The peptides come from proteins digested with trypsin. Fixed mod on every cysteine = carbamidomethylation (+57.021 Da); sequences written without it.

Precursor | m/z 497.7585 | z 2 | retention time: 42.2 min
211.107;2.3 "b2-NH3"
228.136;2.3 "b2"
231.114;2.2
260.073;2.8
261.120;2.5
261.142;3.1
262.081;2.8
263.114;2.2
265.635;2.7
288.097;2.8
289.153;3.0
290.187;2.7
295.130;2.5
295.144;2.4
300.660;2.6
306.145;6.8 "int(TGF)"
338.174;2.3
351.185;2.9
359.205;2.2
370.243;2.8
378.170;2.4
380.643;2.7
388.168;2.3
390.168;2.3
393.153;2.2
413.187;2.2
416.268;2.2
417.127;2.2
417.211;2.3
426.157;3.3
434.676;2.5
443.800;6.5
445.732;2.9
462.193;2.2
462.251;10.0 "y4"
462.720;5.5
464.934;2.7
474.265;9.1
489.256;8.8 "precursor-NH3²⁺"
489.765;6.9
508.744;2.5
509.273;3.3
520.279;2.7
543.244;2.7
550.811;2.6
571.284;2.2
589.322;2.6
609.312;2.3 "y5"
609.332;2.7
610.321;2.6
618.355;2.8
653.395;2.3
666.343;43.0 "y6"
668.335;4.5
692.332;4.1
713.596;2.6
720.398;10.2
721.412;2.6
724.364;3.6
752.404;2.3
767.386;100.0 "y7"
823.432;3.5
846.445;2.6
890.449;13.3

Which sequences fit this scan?
1. NITGFMVGR, probability 90%

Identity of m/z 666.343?
Peak at m/z 666.343, assigned y6: the last 6 residues (GFMVGR), charge 1+.

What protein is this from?
Methylcrotonoyl-CoA carboxylase beta chain, mitochondrial (MCCC2, Q9HCC0), residues 403 to 411.